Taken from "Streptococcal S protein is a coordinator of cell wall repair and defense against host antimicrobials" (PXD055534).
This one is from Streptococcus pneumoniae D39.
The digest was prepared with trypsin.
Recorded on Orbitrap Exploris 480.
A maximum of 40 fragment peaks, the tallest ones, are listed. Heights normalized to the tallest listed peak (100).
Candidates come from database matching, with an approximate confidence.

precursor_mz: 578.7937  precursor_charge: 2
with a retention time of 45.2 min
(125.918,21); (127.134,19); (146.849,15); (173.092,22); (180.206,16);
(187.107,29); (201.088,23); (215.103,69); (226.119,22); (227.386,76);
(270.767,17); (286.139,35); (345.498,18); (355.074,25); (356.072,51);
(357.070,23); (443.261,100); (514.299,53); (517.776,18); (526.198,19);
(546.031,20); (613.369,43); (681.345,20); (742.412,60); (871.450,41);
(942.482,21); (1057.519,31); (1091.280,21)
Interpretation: VDAEEVAPQAK
Chance of being right: 0.99
PTMs: none
Error: -3.7 ppm
Matched intensity: 59%
Source protein: Pneumococcal surface protein A (pspA, A0A0H2ZMX6)
Location: 198-208
Measured neutral mass: 1155.573 Da
Interpreted peaks: 443.261 -> y4, 514.299 -> y5, 613.369 -> y6, 742.412 -> y7, 871.450 -> y8, 942.482 -> y9, 1057.519 -> y10, 215.103 -> b2, 286.139 -> b3, 187.107 -> a2, 173.092 -> internal AE-CO, 201.088 -> internal AE, 226.119 -> internal PQ